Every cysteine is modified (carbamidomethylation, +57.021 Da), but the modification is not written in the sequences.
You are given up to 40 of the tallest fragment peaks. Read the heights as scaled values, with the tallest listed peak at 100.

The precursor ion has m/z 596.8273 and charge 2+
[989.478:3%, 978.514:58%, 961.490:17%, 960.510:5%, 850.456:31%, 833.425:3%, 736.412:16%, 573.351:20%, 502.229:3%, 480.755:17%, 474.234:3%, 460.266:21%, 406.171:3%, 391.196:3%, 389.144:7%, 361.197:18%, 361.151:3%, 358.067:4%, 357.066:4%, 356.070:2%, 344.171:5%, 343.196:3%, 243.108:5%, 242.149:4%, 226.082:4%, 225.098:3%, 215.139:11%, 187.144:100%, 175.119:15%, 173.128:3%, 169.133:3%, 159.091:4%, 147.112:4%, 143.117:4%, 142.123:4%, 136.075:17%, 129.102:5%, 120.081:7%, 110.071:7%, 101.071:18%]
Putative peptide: TIQNYLVWR
Posterior probability: 99%
Mods: none; Bonds covered: 7 of 8; Protein's organism: Homo sapiens; Precursor neutral mass: 1191.640 Da; Order taken from the database: T1-I2
What each peak is: imm. Q at 101.071, imm. Y at 136.075, imm. W at 159.091, y1 at 175.119, a2 at 187.144, b2 at 215.139, int IQ at 242.149, int QN at 243.108, b3 at 343.196, y2-NH3 at 344.171, y2 at 361.197, int NYL at 391.196, int QNY at 406.171, y3 at 460.266, y4 at 573.351, y5 at 736.412, y6-NH3 at 833.425, y6 at 850.456, y7-NH3 at 961.490, y7 at 978.514

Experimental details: The sample under study is from Homo sapiens. Sample conditions: material: ejaculated spermatozoa. Proteins were subjected to digestion with trypsin. Dissociation method: HCD.